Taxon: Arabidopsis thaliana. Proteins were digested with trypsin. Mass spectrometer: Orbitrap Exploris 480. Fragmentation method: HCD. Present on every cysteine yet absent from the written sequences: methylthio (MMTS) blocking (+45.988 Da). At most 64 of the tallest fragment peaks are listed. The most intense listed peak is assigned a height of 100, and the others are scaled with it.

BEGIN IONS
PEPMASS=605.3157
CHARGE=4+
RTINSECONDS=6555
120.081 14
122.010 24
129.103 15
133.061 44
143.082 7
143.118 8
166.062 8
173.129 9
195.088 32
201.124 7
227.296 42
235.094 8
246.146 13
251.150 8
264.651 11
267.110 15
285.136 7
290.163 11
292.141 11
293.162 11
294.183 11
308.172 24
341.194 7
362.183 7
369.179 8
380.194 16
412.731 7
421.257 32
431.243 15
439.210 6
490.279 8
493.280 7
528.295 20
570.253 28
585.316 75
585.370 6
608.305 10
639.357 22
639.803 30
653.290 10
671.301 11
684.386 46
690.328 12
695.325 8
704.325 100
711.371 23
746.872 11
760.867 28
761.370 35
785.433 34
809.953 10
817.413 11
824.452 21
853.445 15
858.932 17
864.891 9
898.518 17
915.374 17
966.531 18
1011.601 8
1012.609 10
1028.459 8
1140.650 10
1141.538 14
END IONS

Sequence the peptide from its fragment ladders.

From precursor m/z 605.3157 and charge 4+, the neutral mass comes to 2417.234 Da.

y ions in order from the C-terminus, measured from water plus a proton (19.018):
y2 294.183: +275.165 = a gap consistent with F + K
y3 431.243: +137.060 = H
y4 528.295: +97.052 = P
y5 585.316: +57.021 = G
y6 684.386: +99.070 = V
y7 785.433: +101.047 = T
y8 898.518: +113.085 = L/I
y9 1011.601: +113.083 = L/I
y10 1140.650: +129.049 = E
From the final y ion to the whole peptide (MH+): 1277.59 = unidentified residues

b ladder as read from the N-terminus, with a proton (1.007) as the base:
b2 195.088: +194.081 = a gap consistent with G + H
b3 308.172: +113.084 = L/I
b4 421.257: +113.085 = L/I
b5 570.253: +148.996 = C(+45.99)
b6 671.301: +101.048 = T
b8 915.374: +244.073 = a gap consistent with D + E, or M(+15.99) + P
b9 1028.459: +113.085 = L/I
b10 1141.538: +113.079 = L/I

Joining the ladders at b 1141.538 and y 1140.650: 137.06 = H

What the steps support is <194.081>LLCT<244.073>LLHELLTVGPH<275.165>; they leave the rest open. L is written for L/I.

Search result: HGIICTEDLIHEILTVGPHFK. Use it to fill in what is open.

The gap of 194.081 is HG, calculated 194.080.
The gap of 244.073 is ED, calculated 244.070.
The gap of 275.165 is FK, calculated 275.163.
The peptide's calculated mass is 2417.224 Da.

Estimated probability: 99%
Assignments: 120.081 is immonium F | 129.103 is y1-H2O | 173.129 is internal TV-CO | 195.088 is b2 | 201.124 is internal TV | 251.150 is internal IH | 264.651 is y4^2 | 267.110 is internal HE | 285.136 is internal HF | 290.163 is b3-H2O | 292.141 is internal GPH | 293.162 is y5^2 | 294.183 is y2 | 308.172 is b3 | 362.183 is internal IHE-H2O | 380.194 is internal IHE | 421.257 is b4 | 431.243 is y3 | 439.210 is internal GPHF | 493.280 is internal LIHE | 528.295 is y4 | 570.253 is b5 | 585.316 is y5 | 639.357 is y11^2 | 639.803 is b11^2 | 653.290 is b6-H2O | 671.301 is b6 | 684.386 is y6 | 695.325 is b12-H2O^2 | 704.325 is b12^2 | 760.867 is b13^2 | 761.370 is b13^2 13C | 785.433 is y7 | 809.953 is y14^2 | 817.413 is b14^2 | 858.932 is b15-H2O^2 | 898.518 is y8 | 915.374 is b8 | 1011.601 is y9 | 1012.609 is y9 13C | 1028.459 is b9 | 1140.650 is y10 | 1141.538 is b10